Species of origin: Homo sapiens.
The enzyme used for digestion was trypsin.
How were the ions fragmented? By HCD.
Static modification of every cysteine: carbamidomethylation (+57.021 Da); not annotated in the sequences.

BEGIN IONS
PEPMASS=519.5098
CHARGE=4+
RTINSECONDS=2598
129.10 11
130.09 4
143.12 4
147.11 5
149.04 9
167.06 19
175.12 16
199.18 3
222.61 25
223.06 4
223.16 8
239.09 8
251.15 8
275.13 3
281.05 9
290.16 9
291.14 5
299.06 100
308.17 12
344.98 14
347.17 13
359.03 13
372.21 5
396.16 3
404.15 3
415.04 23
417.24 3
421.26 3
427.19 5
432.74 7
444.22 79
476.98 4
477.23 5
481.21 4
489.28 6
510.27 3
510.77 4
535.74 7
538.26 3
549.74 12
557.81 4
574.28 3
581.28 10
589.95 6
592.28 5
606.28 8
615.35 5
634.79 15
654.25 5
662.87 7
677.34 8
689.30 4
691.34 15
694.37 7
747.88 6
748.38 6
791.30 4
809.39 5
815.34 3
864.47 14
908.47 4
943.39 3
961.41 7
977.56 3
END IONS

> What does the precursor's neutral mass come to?
Neutral mass: 2074.010 Da; formula: (m/z − 1.00728) × 4.

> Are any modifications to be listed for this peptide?
No modification to report.

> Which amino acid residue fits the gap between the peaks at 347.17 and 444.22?
The residue matching the gap of 97.05 is proline (P), residue mass 97.05.

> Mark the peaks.
444.22 = y4; 222.61 = y4 2+; 175.12 = y1; 691.34 = b13 2+; 634.79 = b12 2+; 864.47 = y8; 347.17 = y3; 549.74 = b10 2+; 308.17 = b3; 581.28 = y5; 290.16 = b3-H2O; 606.28 = b11 2+; 251.15 = internal LH; 223.16 = internal LH-CO; 677.34 = y6-NH3; 961.41 = b9; 432.74 = y8 2+; 694.37 = y6; 748.38 = b14 2+ isotope; 747.88 = b14 2+; 589.95 = y16 3+; 489.28 = y9 2+; 427.19 = y4-NH3; 372.21 = y10 3+; 477.23 = y17 4+ isotope; 291.14 = y5 2+; 143.12 = a2; 689.30 = b6; 557.81 = y10 2+; 476.98 = y17 4+; 481.21 = b9 2+; 977.56 = y9; 815.34 = b8-H2O; 943.39 = b9-H2O; 275.13 = internal HH; 421.26 = internal HIGL; 574.28 = b5

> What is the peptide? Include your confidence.
1. GLHHEDGSQHIGLLHPGDR, very high, 99%